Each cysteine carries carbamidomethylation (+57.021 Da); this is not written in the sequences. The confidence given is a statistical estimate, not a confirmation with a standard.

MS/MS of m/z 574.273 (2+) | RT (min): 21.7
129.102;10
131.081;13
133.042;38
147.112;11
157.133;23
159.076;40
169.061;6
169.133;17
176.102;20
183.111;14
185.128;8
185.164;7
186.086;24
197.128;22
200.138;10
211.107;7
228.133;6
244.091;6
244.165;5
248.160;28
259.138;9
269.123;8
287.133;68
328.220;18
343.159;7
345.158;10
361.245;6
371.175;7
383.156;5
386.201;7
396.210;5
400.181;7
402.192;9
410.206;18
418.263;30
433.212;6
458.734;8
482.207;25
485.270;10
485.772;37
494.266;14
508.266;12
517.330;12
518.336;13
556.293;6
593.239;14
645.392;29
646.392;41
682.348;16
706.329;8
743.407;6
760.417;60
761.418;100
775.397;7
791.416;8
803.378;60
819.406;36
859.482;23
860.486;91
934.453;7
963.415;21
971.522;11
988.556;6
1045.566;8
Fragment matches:
ion	m/z
y4	433.21
y5 +C	593.24
y6 +L	706.33
y7 +P	803.38
y7(2+)	402.19
y8 +C	963.42
y8(2+)	482.21
b2 +AI	185.13
b3 +C	345.16
a2	157.13
imm(C(cam))	133.04
Candidate peptides:
#1 AICPLCGSNR [0.99]
PTMs: only the fixed ones | Monoisotopic mass: 1146.5274 Da | Matched intensity: 18% | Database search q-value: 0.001 | Residues the ladder does not order: A1-I2, G7-R10

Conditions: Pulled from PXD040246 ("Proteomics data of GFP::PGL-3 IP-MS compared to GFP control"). This sample is of Caenorhabditis elegans origin. Proteolytic enzyme: trypsin. Acquisition: HCD on Orbitrap Exploris 480.